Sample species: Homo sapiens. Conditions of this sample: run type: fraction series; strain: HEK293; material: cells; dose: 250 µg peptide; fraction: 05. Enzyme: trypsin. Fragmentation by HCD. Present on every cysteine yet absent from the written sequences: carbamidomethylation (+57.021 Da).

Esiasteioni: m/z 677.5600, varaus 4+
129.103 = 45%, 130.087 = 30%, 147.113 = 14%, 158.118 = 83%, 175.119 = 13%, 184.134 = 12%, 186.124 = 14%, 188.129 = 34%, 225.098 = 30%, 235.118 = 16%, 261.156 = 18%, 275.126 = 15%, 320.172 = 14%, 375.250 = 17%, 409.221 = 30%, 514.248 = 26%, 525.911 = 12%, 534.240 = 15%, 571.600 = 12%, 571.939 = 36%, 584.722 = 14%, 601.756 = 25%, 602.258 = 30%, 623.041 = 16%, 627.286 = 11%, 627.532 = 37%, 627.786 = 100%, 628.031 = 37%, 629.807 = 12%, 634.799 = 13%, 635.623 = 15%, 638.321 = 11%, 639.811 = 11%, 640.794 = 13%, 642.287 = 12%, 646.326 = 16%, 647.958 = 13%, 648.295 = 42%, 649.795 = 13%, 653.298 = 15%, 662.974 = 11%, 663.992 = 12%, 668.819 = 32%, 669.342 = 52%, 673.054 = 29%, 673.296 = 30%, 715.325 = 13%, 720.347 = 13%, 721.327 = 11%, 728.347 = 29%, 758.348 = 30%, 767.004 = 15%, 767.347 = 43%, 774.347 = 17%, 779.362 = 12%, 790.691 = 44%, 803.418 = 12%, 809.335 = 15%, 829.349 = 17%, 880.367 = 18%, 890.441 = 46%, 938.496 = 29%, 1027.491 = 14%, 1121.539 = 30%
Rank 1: LSHALEDGGDHHHHHHSAEGWVGGK
Confidence: 0.90
Modified residues: none; Calculated mass: 2706.2184 Da; Protein match: Ankyrin repeat domain-containing protein SOWAHC (SOWAHC, Q53LP3); Residues: 428-452; Taxon: Homo sapiens; Neutral mass: 2706.211 Da; Order not fixed by the main ion series: L1-S2, L5-D7, G8-D10, A18-G20, W21-V22
Ion assignments:
  147.113 y1
  261.156 y3
  803.418 y8
  890.441 y9
  1027.491 y10
  514.248 y10²⁺
  525.911 y14³⁺
  571.600 y15³⁺
  647.958 y18³⁺
  767.004 y21³⁺
  790.691 y22³⁺
  627.532 y23⁴⁺
  409.221 b4
  635.623 b17³⁺
  721.327 b20³⁺
  129.103 y1-H2O
  130.087 y1-NH3
  186.124 y2-H2O
  779.362 y14-H2O²⁺
  320.172 b3-H2O
  673.054 precursor-H2O⁴⁺
  673.296 precursor-NH3⁴⁺
  627.786 y23⁴⁺ isotope
  628.031 y23⁴⁺ 2nd isotope